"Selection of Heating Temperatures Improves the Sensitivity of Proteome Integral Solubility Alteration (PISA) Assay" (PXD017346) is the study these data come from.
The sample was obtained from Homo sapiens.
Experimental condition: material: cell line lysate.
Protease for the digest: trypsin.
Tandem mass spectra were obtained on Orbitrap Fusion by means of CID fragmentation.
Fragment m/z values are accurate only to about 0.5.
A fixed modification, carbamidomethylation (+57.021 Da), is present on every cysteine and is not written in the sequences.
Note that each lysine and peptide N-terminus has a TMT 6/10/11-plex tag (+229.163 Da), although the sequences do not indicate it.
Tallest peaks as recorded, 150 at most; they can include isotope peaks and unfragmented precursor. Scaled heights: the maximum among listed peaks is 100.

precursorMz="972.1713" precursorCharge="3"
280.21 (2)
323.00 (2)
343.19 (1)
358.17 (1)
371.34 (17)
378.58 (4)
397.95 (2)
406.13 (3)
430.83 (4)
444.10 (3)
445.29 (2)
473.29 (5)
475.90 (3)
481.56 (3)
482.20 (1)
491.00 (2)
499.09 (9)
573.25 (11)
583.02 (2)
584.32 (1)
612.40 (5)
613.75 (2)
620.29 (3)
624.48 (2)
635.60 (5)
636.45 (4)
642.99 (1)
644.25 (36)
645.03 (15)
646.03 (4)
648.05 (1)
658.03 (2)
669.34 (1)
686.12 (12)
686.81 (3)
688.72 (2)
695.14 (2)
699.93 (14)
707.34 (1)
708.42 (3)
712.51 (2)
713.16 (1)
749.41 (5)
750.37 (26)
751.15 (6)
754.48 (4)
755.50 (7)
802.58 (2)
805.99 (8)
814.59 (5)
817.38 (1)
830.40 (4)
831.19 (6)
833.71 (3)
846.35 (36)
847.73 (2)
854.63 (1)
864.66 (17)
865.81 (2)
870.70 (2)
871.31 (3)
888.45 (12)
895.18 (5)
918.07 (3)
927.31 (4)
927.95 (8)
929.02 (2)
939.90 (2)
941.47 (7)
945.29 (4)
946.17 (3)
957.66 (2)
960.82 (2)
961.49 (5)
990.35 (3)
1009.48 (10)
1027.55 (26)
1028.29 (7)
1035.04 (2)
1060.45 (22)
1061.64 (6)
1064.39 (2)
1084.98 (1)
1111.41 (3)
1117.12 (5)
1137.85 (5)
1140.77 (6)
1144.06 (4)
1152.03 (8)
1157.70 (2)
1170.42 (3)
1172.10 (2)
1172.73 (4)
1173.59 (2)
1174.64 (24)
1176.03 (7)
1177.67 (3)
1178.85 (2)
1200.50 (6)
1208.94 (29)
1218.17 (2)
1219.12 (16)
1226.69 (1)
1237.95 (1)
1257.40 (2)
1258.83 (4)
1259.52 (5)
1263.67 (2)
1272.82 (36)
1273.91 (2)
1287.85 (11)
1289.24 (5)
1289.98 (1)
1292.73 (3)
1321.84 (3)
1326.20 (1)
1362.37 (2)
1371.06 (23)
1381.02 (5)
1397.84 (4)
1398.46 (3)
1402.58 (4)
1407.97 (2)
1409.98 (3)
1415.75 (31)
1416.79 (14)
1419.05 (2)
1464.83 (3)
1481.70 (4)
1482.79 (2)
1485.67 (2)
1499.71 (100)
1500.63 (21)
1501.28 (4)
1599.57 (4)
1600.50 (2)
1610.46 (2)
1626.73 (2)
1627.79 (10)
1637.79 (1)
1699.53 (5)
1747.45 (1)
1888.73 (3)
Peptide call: TLELCVDNLQPDFLYDHIQPVR - 0.99
Modified residues: only the fixed ones
Elemental formula: C128[13C]4H205N32[15N]O39S
Theoretical neutral mass: 2913.4898 Da
Error: +0.8 ppm
Matched intensity: 59%
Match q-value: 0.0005
Protein match: Transformation/transcription domain-associated protein (TRRAP, Q9Y4A5)
Position in protein: 848-869
Organism: Homo sapiens
Measured neutral mass: 2913.492 Da
Residues whose order the peaks leave open: L2-E3, L4-C5, V6-D7, L9-Q10, D12-F13, P20-V21
Labelled peaks:
- y3 +PVR, 371.34
- y4 +Q, 499.09
- y5 +I, 612.40
- y6 +H, 749.41
- y7 +D, 864.66
- y8 +Y, 1027.55
- y9 +L, 1140.77
- y11 +DF, 1402.58
- y12 +P, 1499.71
- y12²⁺, 750.37
- y15²⁺ +NLQ, 927.95
- y21²⁺, 1292.73
- b3 +TLE, 573.25
- b5 +LC, 846.35
- b7 +VD, 1060.45
- b8 +N, 1174.64
- b10 +LQ, 1415.75
- b17²⁺, 1152.03
- b18²⁺ +I, 1208.94
- b19²⁺ +Q, 1272.82
- b21²⁺ +PV, 1371.06
- y8-H2O, 1009.48
- y10²⁺ or b9²⁺, 644.25
- y10 or b9, 1287.85
- y13 or b12, 1627.79
- y7 13C, 865.81
- b7 13C, 1061.64
- b10 13C, 1416.79
- y12 13C, 1500.63